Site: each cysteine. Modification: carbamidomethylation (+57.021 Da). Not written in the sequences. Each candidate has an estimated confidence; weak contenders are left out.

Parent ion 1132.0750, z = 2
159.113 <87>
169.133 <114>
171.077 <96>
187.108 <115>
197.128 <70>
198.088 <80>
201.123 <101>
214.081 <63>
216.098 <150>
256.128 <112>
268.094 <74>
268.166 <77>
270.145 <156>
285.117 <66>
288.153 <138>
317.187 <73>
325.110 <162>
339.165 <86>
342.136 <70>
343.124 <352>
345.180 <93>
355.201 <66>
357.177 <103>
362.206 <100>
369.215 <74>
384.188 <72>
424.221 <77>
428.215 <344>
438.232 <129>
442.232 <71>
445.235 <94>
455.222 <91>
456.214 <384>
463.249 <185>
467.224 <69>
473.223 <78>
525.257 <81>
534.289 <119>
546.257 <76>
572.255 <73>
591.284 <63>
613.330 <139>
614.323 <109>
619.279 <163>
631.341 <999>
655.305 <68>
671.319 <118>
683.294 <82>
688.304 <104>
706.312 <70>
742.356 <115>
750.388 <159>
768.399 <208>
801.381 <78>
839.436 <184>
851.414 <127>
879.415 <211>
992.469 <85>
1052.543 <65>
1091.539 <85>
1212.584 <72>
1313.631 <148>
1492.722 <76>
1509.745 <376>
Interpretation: SPAASQAPVSRVSLQEESYQK picked at isotope +1, probability 35%; else WIGWINTHSGVPKYAEEFK picked at isotope +1, probability 10%
More than one sequence is compatible with the scan.
Measured neutral mass: 2262.135 Da (M+1 peak)
Fragment annotation for the first candidate: 438.23 = y3+, 525.26 = y4+, 256.13 = b3+, 1052.54 = b11+, 768.40 = y13-NH3++, 879.42 = b10-NH3+

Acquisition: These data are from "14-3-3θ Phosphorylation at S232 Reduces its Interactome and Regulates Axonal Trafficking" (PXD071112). Species: Mus musculus. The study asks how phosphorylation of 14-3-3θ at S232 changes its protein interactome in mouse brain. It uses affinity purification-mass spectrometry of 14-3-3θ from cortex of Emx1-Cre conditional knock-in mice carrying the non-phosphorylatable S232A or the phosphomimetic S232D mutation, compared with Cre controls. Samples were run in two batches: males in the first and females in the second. Sample conditions: material: cerebral cortex; genotype: 14-3-3θ S232D knock-in; sex: male; time: 3 months of age; extract: anti-14-3-3θ immunoprecipitation. Enzyme: trypsin. The instrument in this experiment was LTQ Orbitrap Velos; ions were fragmented by HCD.